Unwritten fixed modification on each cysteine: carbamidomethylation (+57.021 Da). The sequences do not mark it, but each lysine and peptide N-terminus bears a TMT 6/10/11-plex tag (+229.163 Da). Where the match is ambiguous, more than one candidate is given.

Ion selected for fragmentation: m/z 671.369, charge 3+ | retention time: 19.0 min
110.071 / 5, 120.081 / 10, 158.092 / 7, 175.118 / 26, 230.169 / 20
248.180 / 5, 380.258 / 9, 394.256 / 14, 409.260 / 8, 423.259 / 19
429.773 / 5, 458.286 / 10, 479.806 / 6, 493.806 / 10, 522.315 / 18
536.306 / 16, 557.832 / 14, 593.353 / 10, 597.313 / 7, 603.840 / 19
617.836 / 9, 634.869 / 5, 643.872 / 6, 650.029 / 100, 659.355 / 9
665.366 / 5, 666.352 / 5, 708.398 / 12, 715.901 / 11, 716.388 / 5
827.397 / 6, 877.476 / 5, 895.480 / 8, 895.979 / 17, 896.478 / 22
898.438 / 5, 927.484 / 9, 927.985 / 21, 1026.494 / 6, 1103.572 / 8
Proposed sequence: KAEAGAGAATEFQFR (99%)
Molecular formula: C84[13C]8H144N22[15N]2O26
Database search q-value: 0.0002
Protein match: Ribosomal protein S10 (RPS10, E1C4N0)
Neutral mass: 2011.085 Da
Order taken from the database: K1-E3, F12-F14
Explained peaks: y1 (175.12), y4 (597.31), y6 (827.40), y7 (898.44), y9 (1026.49), b3++ (394.26), b4++ (429.77), b5++ (458.29), b6++ (493.81), b7++ (522.32), b8++ (557.83), b9++ (593.35), b10++ (643.87), b11++ (708.40), y1-NH3 (158.09), b10-H2O++ (634.87), precursor-H2O+++ (665.37), imm. F (120.08), tag ion (230.17)

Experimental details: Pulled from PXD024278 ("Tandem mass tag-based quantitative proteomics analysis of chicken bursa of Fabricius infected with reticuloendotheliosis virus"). Sampled organism(s): Gallus gallus. Sample details: strain: specific-pathogen-free chicken; material: bursa of Fabricius; fraction: 5. Protein digestion was performed with trypsin. Measured on Q Exactive Plus (HCD).